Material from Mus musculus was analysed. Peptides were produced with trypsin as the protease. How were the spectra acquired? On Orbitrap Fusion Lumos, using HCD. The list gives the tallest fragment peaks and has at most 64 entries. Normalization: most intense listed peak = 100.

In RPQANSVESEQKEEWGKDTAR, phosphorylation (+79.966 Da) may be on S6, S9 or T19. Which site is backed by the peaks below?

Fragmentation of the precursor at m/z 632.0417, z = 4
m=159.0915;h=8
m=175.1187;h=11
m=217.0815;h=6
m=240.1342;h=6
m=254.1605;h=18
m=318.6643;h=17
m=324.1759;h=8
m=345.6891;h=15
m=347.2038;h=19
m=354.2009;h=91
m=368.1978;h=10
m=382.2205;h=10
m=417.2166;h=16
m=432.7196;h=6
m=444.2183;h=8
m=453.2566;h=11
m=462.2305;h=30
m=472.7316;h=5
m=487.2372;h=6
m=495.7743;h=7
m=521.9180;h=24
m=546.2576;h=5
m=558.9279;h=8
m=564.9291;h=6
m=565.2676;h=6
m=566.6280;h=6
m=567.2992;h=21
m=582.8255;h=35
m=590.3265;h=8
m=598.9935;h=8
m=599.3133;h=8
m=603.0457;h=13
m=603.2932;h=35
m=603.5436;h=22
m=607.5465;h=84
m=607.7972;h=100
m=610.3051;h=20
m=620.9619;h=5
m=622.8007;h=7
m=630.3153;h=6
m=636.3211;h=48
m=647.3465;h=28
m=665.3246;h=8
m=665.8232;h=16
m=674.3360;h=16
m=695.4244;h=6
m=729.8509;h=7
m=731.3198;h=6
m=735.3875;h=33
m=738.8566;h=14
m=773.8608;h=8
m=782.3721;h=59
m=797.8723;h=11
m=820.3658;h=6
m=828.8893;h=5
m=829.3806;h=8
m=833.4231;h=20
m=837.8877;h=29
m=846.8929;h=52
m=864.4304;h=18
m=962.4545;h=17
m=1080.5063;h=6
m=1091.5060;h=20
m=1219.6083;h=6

So it is S6: RPQANS(ph)VESEQKEEWGKDTAR. Modification at S6 explains y13^3+ at 521.9180, y13^2+ at 782.3721 and y14^2+ at 846.8929; modification at S9 does not. Judged by y4 at 462.2305, y13^2+ at 782.3721 and y14^2+ at 846.8929, the fit is to S6 and not to T19.

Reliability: firm, 99%
Assigned peaks: 607.7972: parent-H3PO4^4+ isotope, 607.5465: parent-H3PO4^4+, 782.3721: y13^2+, 846.8929: y14^2+, 636.3211: b6-H3PO4, 735.3875: b7-H3PO4, 462.2305: y4, 837.8877: y14-H2O^2+, 647.3465: y6, 521.9180: y13^3+, 567.2992: b5, 833.4231: y7, 610.3051: y10^2+, 1091.5060: y9, 347.2038: y3, 254.1605: b2, 864.4304: b8-H3PO4, 318.6643: b6-H3PO4^2+, 417.2166: y7^2+, 674.3360: y11^2+, 665.8232: y11-NH3^2+, 738.8566: y12^2+, 175.1187: y1, 453.2566: b4, 797.8723: b14-H3PO4^2+, 382.2205: b3, 368.1978: b7-H3PO4^2+, 159.0915: Imm-W, 324.1759: y6^2+, 590.3265: y5, 444.2183: y4-H2O, 773.8608: y13-NH3^2+, 665.3246: y11-H2O^2+, 729.8509: y12-H2O^2+, 565.2676: y14^3+ isotope, 217.0815: int ES, 432.7196: b8-H3PO4^2+, 1219.6083: y10, 630.3153: y6-NH3, 564.9291: y14^3+, 1080.5063: b10-H3PO4, 546.2576: y9^2+, 472.7316: y8-H2O^2+